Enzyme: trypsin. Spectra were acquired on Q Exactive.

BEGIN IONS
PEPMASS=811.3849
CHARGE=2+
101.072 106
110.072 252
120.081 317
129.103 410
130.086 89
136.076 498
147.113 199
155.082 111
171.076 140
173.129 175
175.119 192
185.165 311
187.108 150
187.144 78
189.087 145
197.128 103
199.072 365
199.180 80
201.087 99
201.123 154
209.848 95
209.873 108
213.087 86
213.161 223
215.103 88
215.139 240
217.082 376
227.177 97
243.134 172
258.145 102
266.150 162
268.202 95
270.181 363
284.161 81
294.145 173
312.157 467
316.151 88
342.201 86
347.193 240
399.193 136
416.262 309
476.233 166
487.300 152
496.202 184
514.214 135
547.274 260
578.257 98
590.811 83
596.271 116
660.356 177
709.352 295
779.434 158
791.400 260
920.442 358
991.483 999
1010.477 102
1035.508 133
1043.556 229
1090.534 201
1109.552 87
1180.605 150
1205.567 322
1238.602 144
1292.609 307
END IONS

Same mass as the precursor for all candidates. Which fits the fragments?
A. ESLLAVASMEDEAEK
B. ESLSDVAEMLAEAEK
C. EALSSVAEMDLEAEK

Candidate B: ESLSDVAEMLAEAEK. A count of matched b and y ions gives 5 for A, 12 for B and 4 for C.

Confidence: firm
Fragment ions: 147.113 y1 | 347.193 y3 | 476.233 y4 | 547.274 y5 | 660.356 y6 | 791.400 y7 | 920.442 y8 | 991.483 y9 | 1090.534 y10 | 1205.567 y11 | 1292.609 y12 | 217.082 b2 | 129.103 y1-H2O | 130.086 y1-NH3 | 258.145 y2-H2O | 199.072 b2-H2O | 312.157 b3-H2O | 399.193 b4-H2O | 514.214 b5-H2O | 189.087 a2 | 173.129 internal-SL-CO | 187.108 internal-DV-CO | 201.087 internal-AE | 201.123 internal-SL | 215.103 internal-DV | 316.151 internal-LSD